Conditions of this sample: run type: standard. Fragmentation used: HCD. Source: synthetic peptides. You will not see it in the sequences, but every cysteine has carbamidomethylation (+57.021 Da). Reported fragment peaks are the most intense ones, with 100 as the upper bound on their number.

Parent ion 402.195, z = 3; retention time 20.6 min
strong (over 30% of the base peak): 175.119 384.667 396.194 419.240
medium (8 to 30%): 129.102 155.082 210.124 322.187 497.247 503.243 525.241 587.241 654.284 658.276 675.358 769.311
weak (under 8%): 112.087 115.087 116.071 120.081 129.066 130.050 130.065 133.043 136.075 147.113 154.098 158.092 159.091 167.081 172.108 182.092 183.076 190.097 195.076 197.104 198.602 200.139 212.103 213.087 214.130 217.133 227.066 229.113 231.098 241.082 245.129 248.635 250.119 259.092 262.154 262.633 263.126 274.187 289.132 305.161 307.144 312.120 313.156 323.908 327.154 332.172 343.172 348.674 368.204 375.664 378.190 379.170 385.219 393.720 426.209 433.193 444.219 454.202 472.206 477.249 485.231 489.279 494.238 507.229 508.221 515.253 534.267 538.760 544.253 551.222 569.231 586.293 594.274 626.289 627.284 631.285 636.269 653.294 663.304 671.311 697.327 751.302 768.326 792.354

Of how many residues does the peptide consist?
Number of residues: 10.

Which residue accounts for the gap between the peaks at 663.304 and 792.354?
The separation is 129.050, consistent with glutamate (E) at residue mass 129.043.

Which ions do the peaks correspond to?
175.12: y1 +R
322.19: y2 +F
419.24: y3 +P
210.12: y3^2
534.27: y4 +D
663.30: y5 +E
792.35: y6 +E
503.24: y8^2 +GR
538.76: y9^2 +A
671.31: b6
158.09: y1-NH3
305.16: y2-NH3
494.24: y8-H2O^2
182.09: b2-H2O
183.08: b2-NH3
198.60: b4-NH3^2
525.24: b5-NH3
262.63: b5-H2O^2
263.13: b5-NH3^2
653.29: b6-H2O
654.28: b6-NH3
327.15: b6-H2O^2
768.33: b7-H2O
769.31: b7-NH3
384.67: b7-H2O^2
433.19: b8-H2O^2
172.11: a2
396.19: precursor-H2O^3
129.07: AG internal
213.09: DP internal
214.13: GR internal
217.13: PF-CO internal
231.10: EE-CO internal
241.08: EE-H2O internal
245.13: PF internal
259.09: EE internal
343.17: GRE internal
112.09: immonium R-NH3
120.08: immonium F

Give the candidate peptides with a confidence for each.
#1 QAGREEDPFR (99%)

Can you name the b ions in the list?
b6.